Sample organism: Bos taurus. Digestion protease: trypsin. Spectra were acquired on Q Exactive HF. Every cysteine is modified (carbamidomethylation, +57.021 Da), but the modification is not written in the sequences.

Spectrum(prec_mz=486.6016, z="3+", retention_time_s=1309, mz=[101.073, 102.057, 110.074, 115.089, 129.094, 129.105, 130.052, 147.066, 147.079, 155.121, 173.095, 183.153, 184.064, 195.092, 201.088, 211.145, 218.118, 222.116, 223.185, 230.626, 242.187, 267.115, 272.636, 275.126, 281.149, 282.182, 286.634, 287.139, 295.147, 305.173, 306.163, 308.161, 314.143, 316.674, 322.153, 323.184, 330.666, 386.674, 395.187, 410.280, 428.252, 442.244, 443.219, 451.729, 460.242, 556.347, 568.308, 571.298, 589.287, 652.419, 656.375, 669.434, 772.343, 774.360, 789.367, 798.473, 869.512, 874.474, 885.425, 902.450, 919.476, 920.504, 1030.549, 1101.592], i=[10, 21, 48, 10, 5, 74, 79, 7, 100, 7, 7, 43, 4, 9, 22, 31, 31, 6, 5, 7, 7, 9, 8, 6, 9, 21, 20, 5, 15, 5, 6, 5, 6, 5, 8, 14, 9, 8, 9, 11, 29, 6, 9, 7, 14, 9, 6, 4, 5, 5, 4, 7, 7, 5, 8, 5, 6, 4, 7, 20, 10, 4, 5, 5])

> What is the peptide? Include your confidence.
#1 KGHHEAELKPLAQ, secure, 99%

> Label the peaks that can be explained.
147.079 y1; 428.252 y4; 556.347 y5; 669.434 y6; 798.473 y7; 869.512 y8; 568.308 y10^2; 323.184 b3; 460.242 b4; 230.626 b4^2; 589.287 b5; 295.147 b5^2; 330.666 b6^2; 789.367 b7; 395.187 b7^2; 902.450 b8; 451.729 b8^2; 1030.549 b9; 130.052 y1-NH3; 201.088 y2-NH3; 305.173 b3-H2O; 443.219 b4-NH3; 286.634 b5-NH3^2; 322.153 b6-NH3^2; 772.343 b7-NH3; 386.674 b7-NH3^2; 885.425 b8-NH3; 211.145 int PL; 242.187 int LK; 275.126 int HH; 282.182 int PLA; 410.280 int KPLA; 110.074 immonium H